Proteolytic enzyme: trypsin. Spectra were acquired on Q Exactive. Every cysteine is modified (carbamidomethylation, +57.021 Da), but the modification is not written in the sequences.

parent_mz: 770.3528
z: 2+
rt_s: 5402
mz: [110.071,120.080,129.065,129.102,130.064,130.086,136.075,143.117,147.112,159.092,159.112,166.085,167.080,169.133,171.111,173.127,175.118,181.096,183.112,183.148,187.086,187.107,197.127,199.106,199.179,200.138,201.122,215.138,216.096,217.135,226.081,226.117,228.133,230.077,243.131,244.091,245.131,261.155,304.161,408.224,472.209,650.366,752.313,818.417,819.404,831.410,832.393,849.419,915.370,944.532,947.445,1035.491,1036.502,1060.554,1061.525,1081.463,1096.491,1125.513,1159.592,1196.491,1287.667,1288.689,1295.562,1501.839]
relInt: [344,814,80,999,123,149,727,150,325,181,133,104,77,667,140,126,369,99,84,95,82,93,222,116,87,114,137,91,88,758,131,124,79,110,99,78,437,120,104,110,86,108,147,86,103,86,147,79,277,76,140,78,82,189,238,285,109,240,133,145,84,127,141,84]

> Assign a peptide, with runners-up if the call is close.
IMVDSDEDNIFNK (confidence 0.99)

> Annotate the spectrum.
147.112,y1
261.155,y2
408.224,y3
1081.463,y9
1196.491,y10
1295.562,y11
245.131,b2
129.102,y1-H2O
130.086,y1-NH3
217.135,a2
120.080,imm F

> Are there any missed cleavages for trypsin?
None present.

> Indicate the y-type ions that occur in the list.
y1, y2, y3, y9, y10 and y11.

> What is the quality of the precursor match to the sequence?
The expected m/z is 770.3534, making the error -0.8 ppm.